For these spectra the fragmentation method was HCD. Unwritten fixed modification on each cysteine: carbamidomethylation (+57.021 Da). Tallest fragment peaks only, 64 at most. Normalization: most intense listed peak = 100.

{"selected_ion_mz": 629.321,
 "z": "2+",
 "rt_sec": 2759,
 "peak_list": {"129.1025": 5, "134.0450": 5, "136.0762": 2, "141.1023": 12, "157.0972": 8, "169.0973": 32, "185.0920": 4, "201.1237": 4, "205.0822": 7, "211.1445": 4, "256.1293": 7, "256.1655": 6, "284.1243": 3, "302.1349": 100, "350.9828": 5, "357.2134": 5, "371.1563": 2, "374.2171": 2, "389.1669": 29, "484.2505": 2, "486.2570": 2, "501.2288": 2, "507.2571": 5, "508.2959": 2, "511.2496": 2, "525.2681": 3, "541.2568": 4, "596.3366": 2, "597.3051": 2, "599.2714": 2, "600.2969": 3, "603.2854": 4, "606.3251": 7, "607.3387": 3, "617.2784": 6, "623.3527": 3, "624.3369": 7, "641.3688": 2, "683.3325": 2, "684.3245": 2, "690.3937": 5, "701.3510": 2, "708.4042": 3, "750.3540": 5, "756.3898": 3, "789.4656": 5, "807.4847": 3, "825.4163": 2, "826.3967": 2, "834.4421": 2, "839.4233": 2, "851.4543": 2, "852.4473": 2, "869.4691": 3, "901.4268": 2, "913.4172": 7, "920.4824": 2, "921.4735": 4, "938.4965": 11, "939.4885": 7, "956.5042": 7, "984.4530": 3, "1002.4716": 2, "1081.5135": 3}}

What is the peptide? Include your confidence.
1. GVVTNGLDLSPAD | 99%

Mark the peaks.
302.13 -> y(3) | 169.10 -> internal PA | 389.17 -> y(4) | 141.10 -> internal PA-CO | 938.50 -> b(10)-H2O | 157.10 -> b(2) | 624.34 -> b(7)-NH3 | 205.08 -> y(2) | 256.13 -> internal SPA | 956.50 -> b(10) | 256.17 -> b(3) | 617.28 -> y(6) | 129.10 -> a(2) | 134.05 -> y(1) | 357.21 -> b(4) | 185.09 -> internal SP | 201.12 -> internal VT | 869.47 -> b(9) | 284.12 -> y(3)-H2O | 623.35 -> b(7)-H2O | 756.39 -> b(8) | 851.45 -> b(9)-H2O | 852.45 -> b(9)-NH3 | 371.16 -> y(4)-H2O | 1002.47 -> y(10) | 511.25 -> b(6)-NH3 | 599.27 -> y(6)-H2O | 901.43 -> y(9)

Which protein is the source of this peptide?
Neurofilament medium polypeptide (NEFM, P07197), residues 828 to 840.

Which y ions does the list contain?
y1, y2, y3, y4, y6, y9 and y10.

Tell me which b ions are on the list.
b2, b3, b4, b8, b9 and b10.

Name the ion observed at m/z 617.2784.
Peak m/z 617.2784 -> y(6): the last 6 residues (DLSPAD), charge 1+.